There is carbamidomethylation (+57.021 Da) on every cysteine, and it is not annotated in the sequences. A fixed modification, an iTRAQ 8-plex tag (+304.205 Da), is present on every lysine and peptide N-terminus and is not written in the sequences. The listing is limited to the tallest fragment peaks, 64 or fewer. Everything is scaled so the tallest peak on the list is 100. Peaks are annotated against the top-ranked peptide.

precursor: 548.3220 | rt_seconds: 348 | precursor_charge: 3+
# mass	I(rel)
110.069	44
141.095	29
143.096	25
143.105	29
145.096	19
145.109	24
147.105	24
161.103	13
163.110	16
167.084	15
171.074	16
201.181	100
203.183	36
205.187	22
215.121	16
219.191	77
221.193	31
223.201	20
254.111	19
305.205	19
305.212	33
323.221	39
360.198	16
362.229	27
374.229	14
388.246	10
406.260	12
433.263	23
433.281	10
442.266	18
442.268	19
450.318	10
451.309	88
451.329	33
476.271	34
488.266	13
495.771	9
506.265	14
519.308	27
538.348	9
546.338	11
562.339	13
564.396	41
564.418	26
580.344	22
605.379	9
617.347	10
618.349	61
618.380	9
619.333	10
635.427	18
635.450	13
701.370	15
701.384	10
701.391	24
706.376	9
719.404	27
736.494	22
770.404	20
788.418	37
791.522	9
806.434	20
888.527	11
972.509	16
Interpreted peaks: 564.396 is y2 +LK; 635.450 is y3 +A; 736.494 is y4 +T; 362.229 is b1 +G; 476.271 is b3 +GG; 618.349 is b5 +AA; 719.404 is b6 +T; 806.434 is b7 +S; 701.391 is b6-H2O; 788.418 is b7-H2O; 305.212 is cleaved tag
Candidate: GGGAATSTTALK (99%)
PTMs: only the fixed ones | Precursor mass error: -4.2 ppm | Matched intensity: 22% | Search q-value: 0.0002 | Protein match: RanBD1 domain-containing protein (Ahy_A07g037366, A0A445CIJ3) | Residues: 425-436 | Measured neutral mass: 1641.944 Da

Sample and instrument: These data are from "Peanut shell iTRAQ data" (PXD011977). organism=Arachis hypogaea. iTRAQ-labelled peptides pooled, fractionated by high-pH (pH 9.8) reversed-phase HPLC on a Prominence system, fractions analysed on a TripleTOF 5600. The sample: run type: fraction series; material: shell; extract: high-pH reversed-phase peptide fraction; itraq channels: mixed treatment conditions. Protease: trypsin. Mass spectrometer: TripleTOF 5600.